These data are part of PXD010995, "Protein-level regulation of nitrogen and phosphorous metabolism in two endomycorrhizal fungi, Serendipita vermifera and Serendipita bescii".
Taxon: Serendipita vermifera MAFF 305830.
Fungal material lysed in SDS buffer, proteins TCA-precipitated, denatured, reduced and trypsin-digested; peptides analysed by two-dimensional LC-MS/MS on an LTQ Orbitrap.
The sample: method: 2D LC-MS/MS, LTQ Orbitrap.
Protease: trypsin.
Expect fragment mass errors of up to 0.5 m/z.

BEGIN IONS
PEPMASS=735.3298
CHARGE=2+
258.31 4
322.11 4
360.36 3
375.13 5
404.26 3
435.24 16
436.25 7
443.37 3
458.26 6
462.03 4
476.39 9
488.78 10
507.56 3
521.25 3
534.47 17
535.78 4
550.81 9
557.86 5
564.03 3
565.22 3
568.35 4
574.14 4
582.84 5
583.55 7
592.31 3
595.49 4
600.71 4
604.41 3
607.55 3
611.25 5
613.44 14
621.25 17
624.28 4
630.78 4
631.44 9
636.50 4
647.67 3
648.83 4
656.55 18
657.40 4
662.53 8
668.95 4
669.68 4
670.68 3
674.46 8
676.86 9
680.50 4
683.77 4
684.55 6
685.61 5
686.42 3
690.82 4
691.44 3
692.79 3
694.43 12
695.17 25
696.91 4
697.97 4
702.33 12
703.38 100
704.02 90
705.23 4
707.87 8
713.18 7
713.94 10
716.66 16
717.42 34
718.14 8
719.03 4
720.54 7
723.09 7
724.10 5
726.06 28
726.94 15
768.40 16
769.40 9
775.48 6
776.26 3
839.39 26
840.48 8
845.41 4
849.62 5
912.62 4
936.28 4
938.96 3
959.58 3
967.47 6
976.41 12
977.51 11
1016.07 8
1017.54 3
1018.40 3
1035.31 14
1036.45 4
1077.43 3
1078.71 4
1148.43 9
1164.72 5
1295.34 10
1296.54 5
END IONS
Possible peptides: {"TGFSTHAFNM[Oxidation]GQR": "confident"}
Calculated mass: 1468.6517 Da
Mass error: -4.6 ppm
Backbone bonds with an ion: 6 of 12
Assignments: 621.25 [y5] | 768.40 [y6] | 839.39 [y7] | 976.41 [y8] | 488.78 [y8^2+] | 1077.43 [y9] | 656.55 [y11^2+] | 702.33 [b7] | 375.13 [b4-H2O] | 769.40 [y6 M+1] | 840.48 [y7 M+1]